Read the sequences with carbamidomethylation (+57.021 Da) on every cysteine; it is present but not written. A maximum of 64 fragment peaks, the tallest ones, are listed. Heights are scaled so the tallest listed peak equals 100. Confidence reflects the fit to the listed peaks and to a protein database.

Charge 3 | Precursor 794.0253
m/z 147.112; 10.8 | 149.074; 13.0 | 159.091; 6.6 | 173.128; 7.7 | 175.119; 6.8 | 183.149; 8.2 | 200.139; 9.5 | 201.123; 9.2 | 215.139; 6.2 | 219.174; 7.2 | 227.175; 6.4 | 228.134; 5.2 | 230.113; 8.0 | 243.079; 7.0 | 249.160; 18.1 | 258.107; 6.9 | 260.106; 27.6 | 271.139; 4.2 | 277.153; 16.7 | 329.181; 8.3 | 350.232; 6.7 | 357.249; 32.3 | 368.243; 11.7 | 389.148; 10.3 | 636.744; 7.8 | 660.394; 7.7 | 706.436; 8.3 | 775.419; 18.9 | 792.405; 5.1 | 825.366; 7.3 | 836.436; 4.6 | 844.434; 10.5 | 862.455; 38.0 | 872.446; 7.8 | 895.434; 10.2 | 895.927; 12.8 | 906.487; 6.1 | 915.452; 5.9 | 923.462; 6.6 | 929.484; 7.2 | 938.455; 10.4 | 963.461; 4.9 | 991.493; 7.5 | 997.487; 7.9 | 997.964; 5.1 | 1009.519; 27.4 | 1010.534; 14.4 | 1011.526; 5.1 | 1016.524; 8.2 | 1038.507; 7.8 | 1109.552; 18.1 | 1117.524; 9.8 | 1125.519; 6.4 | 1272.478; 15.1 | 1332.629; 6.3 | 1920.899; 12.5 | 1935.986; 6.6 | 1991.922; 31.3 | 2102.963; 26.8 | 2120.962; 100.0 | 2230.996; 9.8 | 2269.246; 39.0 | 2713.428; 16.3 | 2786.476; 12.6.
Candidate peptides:
1) MQEAMTQEVSDVFSDTTTPIK, carrying a sodium ion in place of a proton (+21.982 Da) at an undetermined site, probability 0.90
Neutral mass: 2379.054 Da
Peak annotations:
y1 147.11
internal TQ 230.11
b2-17 243.08
internal QE 258.11
b2 260.11
y3 357.25
b3 389.15
y6 660.39
y7 775.42
y8-18 844.43
y8 862.46
y16^2+ 895.43
y9 1009.52
b11 1272.48
y17 1920.90
y18 1991.92
y19-18 2102.96
y19 2120.96
y20-18 2231.00

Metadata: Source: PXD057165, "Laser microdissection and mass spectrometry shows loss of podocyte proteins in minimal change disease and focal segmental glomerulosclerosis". Sample source (organism): Homo sapiens. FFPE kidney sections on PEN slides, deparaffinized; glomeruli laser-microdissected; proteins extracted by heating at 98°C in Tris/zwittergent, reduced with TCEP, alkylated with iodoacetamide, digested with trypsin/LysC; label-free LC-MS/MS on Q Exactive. Experimental condition: material: kidney glomeruli (laser-microdissected, FFPE biopsy); clinical group: membranous nephropathy. Peptides were produced with trypsin as the protease. The mass spectrometer was Q Exactive.